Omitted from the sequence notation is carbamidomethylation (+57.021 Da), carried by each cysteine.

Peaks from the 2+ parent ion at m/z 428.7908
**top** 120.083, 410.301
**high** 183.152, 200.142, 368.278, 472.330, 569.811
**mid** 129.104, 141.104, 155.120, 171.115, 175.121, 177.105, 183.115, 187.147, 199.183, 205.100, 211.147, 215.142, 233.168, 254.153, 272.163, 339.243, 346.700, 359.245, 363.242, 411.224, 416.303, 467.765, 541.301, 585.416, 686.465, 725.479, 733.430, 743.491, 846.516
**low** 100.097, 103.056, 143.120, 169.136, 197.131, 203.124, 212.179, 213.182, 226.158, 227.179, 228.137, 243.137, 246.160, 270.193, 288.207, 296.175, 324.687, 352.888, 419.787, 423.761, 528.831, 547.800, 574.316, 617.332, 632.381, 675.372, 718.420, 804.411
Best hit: LGTIILAR
Probability: 99%
Mods: none
Theoretical neutral mass: 855.5542 Da
Error: +15.0 ppm
Intensity explained: 19%
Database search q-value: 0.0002
Neutral mass: 855.567 Da
Stretches of unproven order: none
Identified fragments:
  143.120 a2+
  171.115 b2+
  175.121 y1+
  246.160 y2+
  254.153 b3-H2O+
  272.163 b3+
  359.245 y3+
  363.242 y7-H2O++
  419.787 parent-H2O++
  472.330 y4+
  585.416 y5+
  686.465 y6+
  725.479 y7-H2O+
  743.491 y7+

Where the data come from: The peptides result from digestion with trypsin. Fragment spectra were generated by HCD and measured on Q Exactive HF-X.